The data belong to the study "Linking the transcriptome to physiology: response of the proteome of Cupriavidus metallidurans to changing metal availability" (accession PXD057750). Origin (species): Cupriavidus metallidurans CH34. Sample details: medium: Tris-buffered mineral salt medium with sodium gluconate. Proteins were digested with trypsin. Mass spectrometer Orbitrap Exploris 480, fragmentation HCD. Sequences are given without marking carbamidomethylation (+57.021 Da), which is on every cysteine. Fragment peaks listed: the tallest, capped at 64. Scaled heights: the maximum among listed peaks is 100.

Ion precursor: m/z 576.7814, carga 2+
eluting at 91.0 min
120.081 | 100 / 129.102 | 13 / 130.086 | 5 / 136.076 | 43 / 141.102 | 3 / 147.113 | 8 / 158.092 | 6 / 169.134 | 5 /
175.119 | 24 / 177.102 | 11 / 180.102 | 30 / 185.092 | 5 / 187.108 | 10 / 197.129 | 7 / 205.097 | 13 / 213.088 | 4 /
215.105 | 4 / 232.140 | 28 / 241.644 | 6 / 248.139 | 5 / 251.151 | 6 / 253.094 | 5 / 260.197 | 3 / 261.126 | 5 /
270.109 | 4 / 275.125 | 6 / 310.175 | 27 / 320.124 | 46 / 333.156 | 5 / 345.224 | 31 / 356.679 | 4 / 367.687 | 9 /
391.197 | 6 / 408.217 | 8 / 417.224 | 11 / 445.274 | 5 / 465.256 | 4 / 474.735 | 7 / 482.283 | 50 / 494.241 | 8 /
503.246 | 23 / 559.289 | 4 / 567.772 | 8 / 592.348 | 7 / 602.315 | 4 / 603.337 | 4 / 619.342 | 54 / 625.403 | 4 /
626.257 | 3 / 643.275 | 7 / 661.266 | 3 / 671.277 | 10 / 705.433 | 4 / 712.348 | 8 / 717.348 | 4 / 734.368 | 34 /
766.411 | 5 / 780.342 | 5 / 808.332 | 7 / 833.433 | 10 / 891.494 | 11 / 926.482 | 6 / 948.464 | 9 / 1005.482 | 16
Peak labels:
y1 175.119
y2 232.140
y3 345.224
y4 482.283
y5 619.342
y5++ 310.175
y6 734.368
y6++ 367.687
y7 833.433
y7++ 417.224
y8 948.464
y8++ 474.735
y9 1005.482
y9++ 503.246
b2 205.097
b3 320.124
b6 671.277
b7 808.332
y1-NH3 158.092
y4-NH3 465.256
y5-NH3 602.315
y6-NH3 717.348
y7-H2O++ 408.217
y9-H2O++ 494.241
a2 177.102
a7 780.342
precursor-H2O++ 567.772
int DV-CO 187.108
int DV 215.105
int HL 251.151
int DH 253.094
int HH 275.125
immonium F 120.081
Ranked matches:
  FGDVDHHLGR - firm
Formula: C50H73N17O15
Calculated monoisotopic mass: 1151.5472 Da
Backbone bonds with an ion: 9 of 9
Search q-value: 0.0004
Protein match: Acyl-CoA dehydrogenase (Rmet_0945, Q1LPU5)
Protein positions: 352-361
Species: Cupriavidus metallidurans
Specificity: one end was not made by the enzyme